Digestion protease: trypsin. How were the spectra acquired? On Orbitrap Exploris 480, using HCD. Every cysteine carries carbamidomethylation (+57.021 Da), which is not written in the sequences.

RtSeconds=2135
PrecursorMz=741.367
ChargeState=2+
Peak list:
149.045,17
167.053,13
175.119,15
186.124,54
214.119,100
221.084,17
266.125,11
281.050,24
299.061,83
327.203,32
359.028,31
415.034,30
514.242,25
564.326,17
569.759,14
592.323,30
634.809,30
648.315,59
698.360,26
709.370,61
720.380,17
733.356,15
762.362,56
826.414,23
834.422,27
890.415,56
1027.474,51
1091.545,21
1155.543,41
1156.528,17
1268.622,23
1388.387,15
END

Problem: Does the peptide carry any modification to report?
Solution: Yes, the peptide bears oxidation on M11.

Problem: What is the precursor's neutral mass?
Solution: It is 1480.719 Da, since (m/z − 1.00728) × 2 gives that value.

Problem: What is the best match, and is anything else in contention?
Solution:
- NVIQHQNPAGM[Oxidation]TR	99%

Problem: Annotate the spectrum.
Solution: 214.12 -> b2, 709.37 -> prec-CH4SO^2, 648.32 -> y6, 762.36 -> y7, 890.42 -> y8, 186.12 -> a2, 1027.47 -> y9, 1155.54 -> y10, 327.20 -> b3, 634.81 -> y11^2, 592.32 -> b5, 834.42 -> b7, 698.36 -> y7-CH4SO, 514.24 -> y9^2, 1268.62 -> y11, 826.41 -> y8-CH4SO, 720.38 -> b6, 564.33 -> a5, 175.12 -> y1, 569.76 -> y10-NH3^2, 266.13 -> internal QH

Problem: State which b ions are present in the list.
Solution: b2, b3, b5, b6 and b7.

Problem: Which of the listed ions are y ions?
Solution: y1, y6, y7, y8, y9, y10 and y11.